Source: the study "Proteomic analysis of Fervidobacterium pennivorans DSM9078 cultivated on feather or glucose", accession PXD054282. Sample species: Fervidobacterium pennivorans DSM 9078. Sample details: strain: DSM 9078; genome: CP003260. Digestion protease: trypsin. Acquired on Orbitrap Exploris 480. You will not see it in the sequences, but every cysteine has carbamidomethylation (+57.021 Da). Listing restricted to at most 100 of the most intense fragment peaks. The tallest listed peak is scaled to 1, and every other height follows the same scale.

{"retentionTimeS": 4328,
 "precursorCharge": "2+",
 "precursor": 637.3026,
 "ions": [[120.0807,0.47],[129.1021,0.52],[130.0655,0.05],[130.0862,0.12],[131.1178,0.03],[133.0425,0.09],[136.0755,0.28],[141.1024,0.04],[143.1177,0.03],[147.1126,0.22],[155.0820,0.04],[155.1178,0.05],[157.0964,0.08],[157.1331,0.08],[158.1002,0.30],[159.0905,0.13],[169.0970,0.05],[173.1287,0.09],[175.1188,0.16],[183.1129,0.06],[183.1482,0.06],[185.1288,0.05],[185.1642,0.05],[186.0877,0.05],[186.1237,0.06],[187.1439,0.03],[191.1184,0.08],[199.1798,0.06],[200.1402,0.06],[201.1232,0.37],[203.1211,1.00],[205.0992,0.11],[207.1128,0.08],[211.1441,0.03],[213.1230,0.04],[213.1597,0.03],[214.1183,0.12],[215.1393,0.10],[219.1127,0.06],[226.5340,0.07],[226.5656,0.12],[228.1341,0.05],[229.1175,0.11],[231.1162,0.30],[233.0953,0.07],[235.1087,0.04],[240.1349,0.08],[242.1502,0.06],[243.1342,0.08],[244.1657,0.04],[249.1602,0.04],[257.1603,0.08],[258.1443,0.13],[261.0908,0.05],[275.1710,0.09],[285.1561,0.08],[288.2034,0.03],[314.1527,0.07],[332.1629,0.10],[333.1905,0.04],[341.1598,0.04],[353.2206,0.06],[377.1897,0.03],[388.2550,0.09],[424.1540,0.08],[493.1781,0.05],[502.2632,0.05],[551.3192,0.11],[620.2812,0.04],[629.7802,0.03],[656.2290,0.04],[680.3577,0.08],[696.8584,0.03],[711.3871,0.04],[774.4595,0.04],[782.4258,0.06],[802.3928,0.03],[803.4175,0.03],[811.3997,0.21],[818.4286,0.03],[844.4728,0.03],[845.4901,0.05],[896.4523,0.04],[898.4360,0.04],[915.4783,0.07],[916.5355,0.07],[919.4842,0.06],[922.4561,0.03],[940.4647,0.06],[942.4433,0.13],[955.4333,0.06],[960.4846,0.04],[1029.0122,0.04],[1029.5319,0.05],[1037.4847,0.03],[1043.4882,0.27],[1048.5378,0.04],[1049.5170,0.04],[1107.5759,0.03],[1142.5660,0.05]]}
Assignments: {"147.1126": "y1 +K", "275.1710": "y2 +Q", "388.2550": "y3 +L", "551.3192": "y4 +Y", "680.3577": "y5 +E", "811.3997": "y6 +M", "942.4433": "y7 +M", "1043.4882": "y8 +T", "1142.5660": "y9 +V", "231.1162": "b2 +MV", "332.1629": "b3 +T", "129.1021": "y1-H2O", "130.0862": "y1-NH3", "257.1603": "y2-H2O", "258.1443": "y2-NH3", "314.1527": "b3-H2O", "203.1211": "a2", "424.1540": "internal MEY", "493.1781": "internal TMME", "136.0755": "Imm-Y"}
Peptide: MVTMMEYLQK, 0.99
Elemental formula: C55H92N12O16S3
Precursor mass error: -0.8 ppm
Explained intensity: 42%
Cleavages seen: 9 of 9
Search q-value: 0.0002
Organism: Fervidobacterium pennivorans
Neutral mass: 1272.591 Da